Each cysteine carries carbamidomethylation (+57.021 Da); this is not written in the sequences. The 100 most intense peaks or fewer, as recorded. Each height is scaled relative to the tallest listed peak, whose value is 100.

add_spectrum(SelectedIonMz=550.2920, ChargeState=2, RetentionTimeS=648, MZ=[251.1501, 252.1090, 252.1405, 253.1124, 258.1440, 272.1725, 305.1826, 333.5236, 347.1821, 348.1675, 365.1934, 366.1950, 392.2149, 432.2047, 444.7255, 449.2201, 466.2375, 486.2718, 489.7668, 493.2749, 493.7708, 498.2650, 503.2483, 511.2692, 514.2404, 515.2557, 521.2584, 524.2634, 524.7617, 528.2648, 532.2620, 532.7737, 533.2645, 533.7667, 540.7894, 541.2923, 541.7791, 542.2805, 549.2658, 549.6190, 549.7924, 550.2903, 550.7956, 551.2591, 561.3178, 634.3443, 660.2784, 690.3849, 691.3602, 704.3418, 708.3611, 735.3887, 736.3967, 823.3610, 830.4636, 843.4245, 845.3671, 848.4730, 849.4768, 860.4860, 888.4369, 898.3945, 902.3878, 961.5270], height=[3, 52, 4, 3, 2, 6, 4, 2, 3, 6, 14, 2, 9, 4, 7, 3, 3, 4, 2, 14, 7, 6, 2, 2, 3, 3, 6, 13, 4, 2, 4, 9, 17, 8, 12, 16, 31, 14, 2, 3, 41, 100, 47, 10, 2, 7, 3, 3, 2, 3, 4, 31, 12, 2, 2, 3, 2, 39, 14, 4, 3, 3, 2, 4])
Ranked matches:
1. NHLTIESTGK [0.99]
Formula: C46H78N14O17 | Share of listed intensity explained: 68% | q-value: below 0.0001 | Protein's organism: Myxococcus xanthus
Fragment assignments:
m/z 251.1501: int(HL)
m/z 252.1090: b2
m/z 253.1124: b2 iso1
m/z 305.1826: y3
m/z 347.1821: b3-H2O
m/z 348.1675: b3-NH3
m/z 365.1934: b3
m/z 366.1950: b3 iso1
m/z 392.2149: y4
m/z 449.2201: b4-NH3
m/z 466.2375: b4
m/z 493.2749: y9++
m/z 503.2483: y5-H2O
m/z 521.2584: y5
m/z 541.2923: precursor-H2O++
m/z 541.7791: precursor-NH3++
m/z 542.2805: precursor-NH3++ iso1
m/z 550.2903: precursor++
m/z 550.7956: precursor++ iso1
m/z 561.3178: b5-H2O
m/z 634.3443: y6
m/z 708.3611: b6
m/z 735.3887: y7
m/z 736.3967: y7 iso1
m/z 830.4636: y8-H2O
m/z 848.4730: y8
m/z 849.4768: y8 iso1

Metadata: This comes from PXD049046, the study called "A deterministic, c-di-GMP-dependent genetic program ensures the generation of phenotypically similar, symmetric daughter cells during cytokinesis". Species sampled: Myxococcus xanthus. Sample details: material: cells; treatment: biotin 100 µM and cephalexin 35 µg/ml; time: 4 h; medium: 1% CTT liquid medium; extract: streptavidin enrichment of biotinylated proteins, on-bead tryptic digest. Proteins were proteolysed with trypsin. Acquisition details: instrument Orbitrap Exploris 480, fragmentation HCD.